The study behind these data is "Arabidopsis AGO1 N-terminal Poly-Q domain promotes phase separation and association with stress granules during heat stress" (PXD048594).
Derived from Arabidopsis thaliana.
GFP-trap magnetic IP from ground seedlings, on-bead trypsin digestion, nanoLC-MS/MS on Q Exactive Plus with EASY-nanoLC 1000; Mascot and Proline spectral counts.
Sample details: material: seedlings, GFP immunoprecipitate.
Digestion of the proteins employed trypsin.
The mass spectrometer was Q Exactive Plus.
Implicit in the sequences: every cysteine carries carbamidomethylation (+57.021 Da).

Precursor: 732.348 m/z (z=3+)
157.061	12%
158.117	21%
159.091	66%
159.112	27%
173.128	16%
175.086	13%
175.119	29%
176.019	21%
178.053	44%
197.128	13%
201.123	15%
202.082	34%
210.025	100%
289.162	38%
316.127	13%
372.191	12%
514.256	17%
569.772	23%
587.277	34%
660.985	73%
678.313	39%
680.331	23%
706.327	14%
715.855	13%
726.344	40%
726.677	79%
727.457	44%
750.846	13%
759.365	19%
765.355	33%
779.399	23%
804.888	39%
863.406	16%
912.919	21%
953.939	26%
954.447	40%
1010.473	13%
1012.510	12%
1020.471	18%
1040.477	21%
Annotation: y1 +R (175.119), y3 +GG (289.162), y6 +PYE (678.313), y7 +S (765.355), y9 +FQ (1040.477), y13^2+ (804.888), y15^2+ +TD (912.919), y16^3+ +R (660.985), b5 (587.277), b6^2+ +R (372.191), b8^2+ +HF (514.256), b11^2+ +QFQ (715.855), b12^2+ +S (759.365), b15^2+ +PYE (953.939), b7-NH3 (863.406), b8-NH3 (1010.473), b9-NH3^2+ (569.772), b12-NH3^2+ (750.846), precursor-H2O^3+ (726.344), precursor-NH3^3+ (726.677), b15^2+ M+1 (954.447)
Call: VDRTDRHFQFQSPYEGGR
Match confidence: 99%
Modified residues: none
Calculated mass: 2194.0304 Da
Share of listed intensity explained: 55%
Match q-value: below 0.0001
Observed mass: 2194.022 Da
Residues whose order the peaks leave open: V1-D2, T4-D5, H7-F8, F10-Q11, P13-E15